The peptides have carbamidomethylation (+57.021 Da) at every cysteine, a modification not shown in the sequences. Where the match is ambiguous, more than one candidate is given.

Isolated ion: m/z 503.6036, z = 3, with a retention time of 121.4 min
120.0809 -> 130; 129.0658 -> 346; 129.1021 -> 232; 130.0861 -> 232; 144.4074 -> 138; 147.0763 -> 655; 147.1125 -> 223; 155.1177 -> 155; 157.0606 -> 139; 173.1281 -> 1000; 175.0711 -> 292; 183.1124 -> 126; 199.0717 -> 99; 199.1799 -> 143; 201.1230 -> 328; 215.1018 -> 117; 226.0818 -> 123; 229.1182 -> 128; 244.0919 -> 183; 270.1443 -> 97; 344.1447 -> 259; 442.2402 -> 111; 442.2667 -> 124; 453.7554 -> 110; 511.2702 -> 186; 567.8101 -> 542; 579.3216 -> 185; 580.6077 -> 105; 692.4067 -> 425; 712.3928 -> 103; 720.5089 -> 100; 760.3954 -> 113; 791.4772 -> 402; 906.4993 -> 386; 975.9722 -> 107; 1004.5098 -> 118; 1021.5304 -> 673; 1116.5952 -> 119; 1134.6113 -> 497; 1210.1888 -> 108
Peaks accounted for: y1 +K (147.1125) | y4 +RFE (579.3216) | y5 +L (692.4067) | y6 +V (791.4772) | y7 +D (906.4993) | y7++ (453.7554) | y8 +D (1021.5304) | y8++ (511.2702) | y9 +L (1134.6113) | y9++ (567.8101) | b2 +SS (175.0711) | y1-H2O (129.1021) | y1-NH3 (130.0861) | y8-NH3 (1004.5098) | y9-H2O (1116.5952) | b2-H2O (157.0606) | b3-H2O (244.0919) | a2 (147.0763) | int SI-CO (173.1281) | int SI-H2O (183.1124) | int SI (201.1230) | int DV (215.1018) | int LD (229.1182) | int LDD (344.1447) | imm. F (120.0809)
Match: SSSILDDVLRFEK
Reliability: high
Alternatives: none in contention
Modifications: none
Elemental formula: C66H109N17O23
Calculated mass: 1507.7882 Da
Precursor mass error: +0.5 ppm
Matched intensity: 80%
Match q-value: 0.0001
Protein: Fibrinogen gamma chain (FGG, A0A671YIN0)
Taxon: Sparus aurata
Order taken from the database: S3-I4, R10-E12

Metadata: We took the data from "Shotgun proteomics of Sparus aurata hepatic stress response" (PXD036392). The sample was obtained from Sparus aurata. The sample: material: liver; trial: overcrowding; time: 54 days. The protein sample was treated with trypsin for digestion. Instrument of acquisition: Q Exactive.